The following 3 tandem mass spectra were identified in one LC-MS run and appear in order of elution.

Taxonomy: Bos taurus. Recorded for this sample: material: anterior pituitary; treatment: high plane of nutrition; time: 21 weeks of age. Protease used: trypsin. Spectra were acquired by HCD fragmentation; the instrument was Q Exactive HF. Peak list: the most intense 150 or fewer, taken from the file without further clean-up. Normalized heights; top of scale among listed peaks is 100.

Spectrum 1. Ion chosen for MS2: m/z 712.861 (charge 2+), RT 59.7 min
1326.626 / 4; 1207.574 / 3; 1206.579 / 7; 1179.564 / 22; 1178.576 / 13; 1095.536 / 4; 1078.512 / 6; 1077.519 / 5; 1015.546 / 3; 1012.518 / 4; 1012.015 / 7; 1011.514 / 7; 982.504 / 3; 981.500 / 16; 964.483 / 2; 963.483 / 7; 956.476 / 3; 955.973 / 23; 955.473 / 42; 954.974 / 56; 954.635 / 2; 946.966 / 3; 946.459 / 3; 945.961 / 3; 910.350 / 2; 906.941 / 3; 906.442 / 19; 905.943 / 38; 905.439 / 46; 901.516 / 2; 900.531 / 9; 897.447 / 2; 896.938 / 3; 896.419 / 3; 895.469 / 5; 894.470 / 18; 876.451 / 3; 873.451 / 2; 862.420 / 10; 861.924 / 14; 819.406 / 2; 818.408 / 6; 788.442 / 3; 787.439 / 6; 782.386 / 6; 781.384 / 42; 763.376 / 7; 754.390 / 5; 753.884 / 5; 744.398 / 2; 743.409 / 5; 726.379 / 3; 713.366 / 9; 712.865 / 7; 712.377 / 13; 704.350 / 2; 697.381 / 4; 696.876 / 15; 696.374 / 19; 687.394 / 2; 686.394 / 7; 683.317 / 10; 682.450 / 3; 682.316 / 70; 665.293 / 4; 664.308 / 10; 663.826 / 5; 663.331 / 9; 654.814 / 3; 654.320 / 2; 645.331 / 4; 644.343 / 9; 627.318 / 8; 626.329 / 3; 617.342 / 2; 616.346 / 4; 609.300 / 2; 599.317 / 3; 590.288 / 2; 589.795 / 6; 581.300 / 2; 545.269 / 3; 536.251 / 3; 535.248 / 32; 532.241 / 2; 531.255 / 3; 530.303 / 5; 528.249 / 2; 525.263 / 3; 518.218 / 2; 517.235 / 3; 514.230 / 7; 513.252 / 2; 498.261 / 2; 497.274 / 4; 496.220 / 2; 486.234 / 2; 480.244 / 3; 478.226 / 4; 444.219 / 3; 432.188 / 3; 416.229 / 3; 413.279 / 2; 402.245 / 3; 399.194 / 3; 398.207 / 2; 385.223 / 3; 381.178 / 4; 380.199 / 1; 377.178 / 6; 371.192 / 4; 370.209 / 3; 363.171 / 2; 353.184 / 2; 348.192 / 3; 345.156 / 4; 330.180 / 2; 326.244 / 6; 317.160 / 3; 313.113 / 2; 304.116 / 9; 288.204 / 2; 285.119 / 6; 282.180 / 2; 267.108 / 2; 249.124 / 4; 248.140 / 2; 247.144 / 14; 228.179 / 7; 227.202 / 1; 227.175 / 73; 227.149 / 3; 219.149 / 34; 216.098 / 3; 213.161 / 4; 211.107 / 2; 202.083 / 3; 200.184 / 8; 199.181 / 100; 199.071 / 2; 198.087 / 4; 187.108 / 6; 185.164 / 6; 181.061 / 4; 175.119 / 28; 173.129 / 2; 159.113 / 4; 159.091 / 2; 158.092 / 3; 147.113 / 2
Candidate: VFT[-18.0106]NSLVFGTSDR
Estimated confidence: 0.90
Intensity explained: 39%
Observed mass: 1423.707 Da
Assigned peaks: 158.092 [y(1)-NH3+]; 175.119 [y(1)+]; 185.164 [int. LV-CO]; 198.087 [int. T[-18.0106]N]; 202.083 [int. NS]; 213.161 [int. LV]; 219.149 [a(2)+]; 247.144 [b(2)+]; 267.108 [int. T[-18.0106]NS-H2O]; 285.119 [int. T[-18.0106]NS]; 304.116 [int. TSD]; 330.180 [b(3)+]; 345.156 [int. FT[-18.0106]N]; 377.178 [y(3)+]; 432.188 [int. FT[-18.0106]NS]; 478.226 [y(4)+]; 514.230 [b(5)-NH3+]; 517.235 [y(5)-H2O+]; 518.218 [y(5)-NH3+]; 531.255 [b(5)+]; 535.248 [y(5)+]; 536.251 [y(5)+ M+1]; 589.795 [y(11)++]; 616.346 [a(6)+]; 626.329 [b(6)-H2O+]; 627.318 [b(6)-NH3+]; 644.343 [b(6)+]; 654.320 [y(12)-H2O++]; 654.814 [y(12)-NH3++]; 663.331 [y(12)++]; 664.308 [y(6)-H2O+]; 665.293 [y(6)-NH3+]; 682.316 [y(6)+]; 683.317 [y(6)+ M+1]; 704.350 [prec-NH3++]; 712.865 [prec++]; 713.366 [prec++ M+1]; 726.379 [b(7)-NH3+]; 743.409 [b(7)+]; 763.376 [y(7)-H2O+]; 781.384 [y(7)+]; 782.386 [y(7)+ M+1]; 873.451 [b(8)-NH3+]; 876.451 [y(8)-H2O+]; 894.470 [y(8)+]; 895.469 [y(8)+ M+1]; 963.483 [y(9)-H2O+]; 964.483 [y(9)-H2O+ M+1]; 981.500 [y(9)+]; 982.504 [y(9)+ M+1]; 1078.512 [y(10)-NH3+]; 1095.536 [y(10)+]; 1178.576 [y(11)+]

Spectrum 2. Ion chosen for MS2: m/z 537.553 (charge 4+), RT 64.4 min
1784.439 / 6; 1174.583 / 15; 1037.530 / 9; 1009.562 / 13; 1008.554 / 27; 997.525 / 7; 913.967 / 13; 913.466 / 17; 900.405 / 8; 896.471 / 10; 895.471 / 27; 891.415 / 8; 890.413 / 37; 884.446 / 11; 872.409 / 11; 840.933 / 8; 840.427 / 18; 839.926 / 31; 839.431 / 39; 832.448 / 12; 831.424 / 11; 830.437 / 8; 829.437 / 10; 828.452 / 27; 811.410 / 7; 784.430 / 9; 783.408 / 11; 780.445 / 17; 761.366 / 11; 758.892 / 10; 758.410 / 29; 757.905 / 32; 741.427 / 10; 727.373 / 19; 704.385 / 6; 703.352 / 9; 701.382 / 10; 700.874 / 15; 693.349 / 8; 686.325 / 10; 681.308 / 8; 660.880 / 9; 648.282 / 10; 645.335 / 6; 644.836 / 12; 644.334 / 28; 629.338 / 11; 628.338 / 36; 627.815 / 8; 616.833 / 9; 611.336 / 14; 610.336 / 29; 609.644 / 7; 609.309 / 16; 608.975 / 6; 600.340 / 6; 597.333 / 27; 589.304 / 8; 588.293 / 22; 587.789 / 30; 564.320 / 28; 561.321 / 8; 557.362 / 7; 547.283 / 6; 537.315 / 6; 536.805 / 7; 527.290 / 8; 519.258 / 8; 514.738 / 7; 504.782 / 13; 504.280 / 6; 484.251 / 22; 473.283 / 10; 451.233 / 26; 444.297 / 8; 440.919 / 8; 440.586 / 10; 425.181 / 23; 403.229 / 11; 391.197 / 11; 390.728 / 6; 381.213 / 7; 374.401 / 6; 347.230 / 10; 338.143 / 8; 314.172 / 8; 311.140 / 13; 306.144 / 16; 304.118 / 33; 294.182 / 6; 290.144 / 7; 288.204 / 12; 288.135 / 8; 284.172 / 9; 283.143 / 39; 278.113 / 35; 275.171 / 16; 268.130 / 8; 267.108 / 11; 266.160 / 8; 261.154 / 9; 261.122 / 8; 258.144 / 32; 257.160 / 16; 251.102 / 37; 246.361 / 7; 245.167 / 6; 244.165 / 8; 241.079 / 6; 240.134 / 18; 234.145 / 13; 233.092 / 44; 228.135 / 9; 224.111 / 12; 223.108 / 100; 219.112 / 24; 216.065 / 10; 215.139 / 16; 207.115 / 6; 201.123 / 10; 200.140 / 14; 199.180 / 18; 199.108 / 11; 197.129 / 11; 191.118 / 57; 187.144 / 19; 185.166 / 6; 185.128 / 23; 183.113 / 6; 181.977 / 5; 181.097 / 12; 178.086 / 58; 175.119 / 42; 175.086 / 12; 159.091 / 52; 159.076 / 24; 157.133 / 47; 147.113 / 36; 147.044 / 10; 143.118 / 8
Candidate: LREQTLSPTIIN[+0.9840]GLHNIAR
Estimated confidence: 0.99
Intensity explained: 18%
Observed mass: 2146.183 Da
Assigned peaks: 175.119 [y(1)+]; 191.118 [b(3)-H2O++]; 390.728 [y(7)++]; 440.586 [y(12)+++]; 440.919 [y(12)+++ M+1]; 473.283 [y(4)+]; 504.782 [y(9)++]; 527.290 [b(4)+]; 561.321 [y(10)++]; 600.340 [a(5)+]; 610.336 [y(5)+]; 611.336 [y(5)+ M+1]; 628.338 [b(5)+]; 629.338 [b(5)+ M+1]; 704.385 [b(13)-NH3++]; 741.427 [b(6)+]; 780.445 [y(7)+]; 828.452 [b(7)+]; 829.437 [b(15)-NH3++]; 895.471 [y(8)+]; 896.471 [y(8)+ M+1]; 1008.554 [y(9)+]; 1009.562 [y(9)+ M+1]

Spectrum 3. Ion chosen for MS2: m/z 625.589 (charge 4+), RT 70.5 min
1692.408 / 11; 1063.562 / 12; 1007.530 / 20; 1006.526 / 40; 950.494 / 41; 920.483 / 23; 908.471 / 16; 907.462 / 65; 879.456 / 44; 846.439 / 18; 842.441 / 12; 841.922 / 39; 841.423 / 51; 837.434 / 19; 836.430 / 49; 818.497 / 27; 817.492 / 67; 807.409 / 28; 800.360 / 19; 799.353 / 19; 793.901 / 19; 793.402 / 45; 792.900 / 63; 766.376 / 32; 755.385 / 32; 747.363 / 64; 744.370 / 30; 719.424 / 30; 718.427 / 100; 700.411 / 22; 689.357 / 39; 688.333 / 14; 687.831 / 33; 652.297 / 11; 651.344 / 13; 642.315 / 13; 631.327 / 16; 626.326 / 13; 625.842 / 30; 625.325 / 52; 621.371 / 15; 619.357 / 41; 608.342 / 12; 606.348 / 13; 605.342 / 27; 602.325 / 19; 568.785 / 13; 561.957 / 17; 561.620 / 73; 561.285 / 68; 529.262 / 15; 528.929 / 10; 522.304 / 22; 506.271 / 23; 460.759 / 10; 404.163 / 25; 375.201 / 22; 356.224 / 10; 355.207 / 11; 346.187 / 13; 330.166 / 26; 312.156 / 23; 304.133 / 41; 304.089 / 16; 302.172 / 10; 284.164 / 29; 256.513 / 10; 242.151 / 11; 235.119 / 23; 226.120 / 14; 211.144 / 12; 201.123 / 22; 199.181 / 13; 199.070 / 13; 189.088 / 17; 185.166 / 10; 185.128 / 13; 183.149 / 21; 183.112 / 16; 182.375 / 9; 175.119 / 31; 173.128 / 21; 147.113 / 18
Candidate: VPHSLALVPPLGQLC[+57.0215]VADRENGR as its M+1 isotope
Estimated confidence: 0.90
Intensity explained: 42%
Observed mass: 2498.327 Da (M+1 peak)
Assigned peaks: 175.119 [y(1)+]; 346.187 [y(3)+]; 506.271 [int. PHSLA]; 528.929 [y(14)+++]; 529.262 [y(14)+++ M+1]; 561.285 [y(15)+++]; 561.620 [y(15)+++ M+1]; 561.957 [y(15)+++ M+2]; 605.342 [b(6)+]; 606.348 [b(6)+ M+1]; 619.357 [int. PHSLAL]; 631.327 [y(5)+]; 687.831 [y(12)++]; 688.333 [y(12)++ M+1]; 700.411 [b(7)-H2O+]; 718.427 [b(7)+]; 719.424 [b(7)+ M+1]; 744.370 [y(13)++]; 792.900 [y(14)++]; 793.402 [y(14)++ M+1]; 793.901 [y(14)++ M+2]; 800.360 [y(7)-NH3+]; 817.492 [b(8)+]; 818.497 [b(8)+ M+1]; 841.423 [y(15)++]; 841.922 [y(15)++ M+1]